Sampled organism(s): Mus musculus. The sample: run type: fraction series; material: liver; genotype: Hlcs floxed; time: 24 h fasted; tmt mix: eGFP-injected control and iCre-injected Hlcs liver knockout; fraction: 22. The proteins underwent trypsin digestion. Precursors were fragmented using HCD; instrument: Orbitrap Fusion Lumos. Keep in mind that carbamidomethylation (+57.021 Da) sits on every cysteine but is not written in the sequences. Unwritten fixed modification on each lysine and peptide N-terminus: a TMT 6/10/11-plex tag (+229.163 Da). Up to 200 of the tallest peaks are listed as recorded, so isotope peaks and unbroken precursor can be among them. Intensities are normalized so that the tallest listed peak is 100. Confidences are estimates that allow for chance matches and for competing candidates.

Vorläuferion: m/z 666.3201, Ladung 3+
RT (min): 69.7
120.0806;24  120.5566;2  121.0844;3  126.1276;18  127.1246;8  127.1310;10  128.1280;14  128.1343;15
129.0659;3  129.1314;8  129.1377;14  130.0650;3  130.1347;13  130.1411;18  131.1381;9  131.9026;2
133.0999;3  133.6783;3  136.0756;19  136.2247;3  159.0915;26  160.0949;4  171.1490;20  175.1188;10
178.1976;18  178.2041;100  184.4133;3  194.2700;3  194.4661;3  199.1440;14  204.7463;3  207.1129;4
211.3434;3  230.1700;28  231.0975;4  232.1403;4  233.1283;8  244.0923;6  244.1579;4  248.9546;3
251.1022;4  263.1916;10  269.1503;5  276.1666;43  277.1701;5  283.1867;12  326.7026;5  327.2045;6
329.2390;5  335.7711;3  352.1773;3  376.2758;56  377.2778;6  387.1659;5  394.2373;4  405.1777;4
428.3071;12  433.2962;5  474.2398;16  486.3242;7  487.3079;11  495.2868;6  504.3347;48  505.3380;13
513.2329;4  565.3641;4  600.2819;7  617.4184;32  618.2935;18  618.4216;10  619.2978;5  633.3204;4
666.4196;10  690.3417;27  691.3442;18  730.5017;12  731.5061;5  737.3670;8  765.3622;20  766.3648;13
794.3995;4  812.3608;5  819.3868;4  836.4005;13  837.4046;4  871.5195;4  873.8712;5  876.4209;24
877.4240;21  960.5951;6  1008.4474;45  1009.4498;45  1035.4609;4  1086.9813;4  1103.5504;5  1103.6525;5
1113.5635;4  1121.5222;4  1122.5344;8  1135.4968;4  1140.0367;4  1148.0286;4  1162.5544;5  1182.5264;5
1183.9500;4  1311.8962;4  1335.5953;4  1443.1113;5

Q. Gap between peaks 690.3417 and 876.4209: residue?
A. The residue matching the gap of 186.0792 is tryptophan (W), residue mass 186.0793.

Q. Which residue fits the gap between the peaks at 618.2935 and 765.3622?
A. For a gap of 147.0687, the match is phenylalanine (F), with residue mass 147.0684.

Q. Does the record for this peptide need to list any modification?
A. None.

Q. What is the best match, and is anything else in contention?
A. EDGSFAGDIWGEIDTR (99%)

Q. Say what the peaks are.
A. 120.0806 F immonium, 121.0844 F immonium isotope, 126.1276 reporter ion, 127.1246 reporter ion, 127.1310 reporter ion, 128.1280 reporter ion, 128.1343 reporter ion, 129.1314 reporter ion, 129.1377 reporter ion, 130.1347 reporter ion, 130.1411 reporter ion, 131.1381 reporter ion, 159.0915 W immonium, 160.0949 W immonium isotope, 175.1188 y1, 230.1700 whole tag, 244.0923 internal AGD, 276.1666 y2, 277.1701 y2 isotope, 474.2398 b2, 600.2819 b4-H2O, 618.2935 b4, 619.2978 b4 isotope, 633.3204 y5, 690.3417 y6, 691.3442 y6 isotope, 737.3670 a5, 765.3622 b5, 766.3648 b5 isotope, 836.4005 b6, 837.4046 b6 isotope, 876.4209 y7, 877.4240 y7 isotope, 1008.4474 b8, 1009.4498 b8 isotope, 1121.5222 b9

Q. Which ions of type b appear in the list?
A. b2, b4, b5, b6, b8 and b9.

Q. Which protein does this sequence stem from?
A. Geranylgeranyl transferase type-2 subunit beta (Rabggtb, P53612), residues 137 to 152.

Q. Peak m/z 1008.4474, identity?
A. m/z 1008.4474 = b8; the first 8 residues (EDGSFAGD), charge 1+.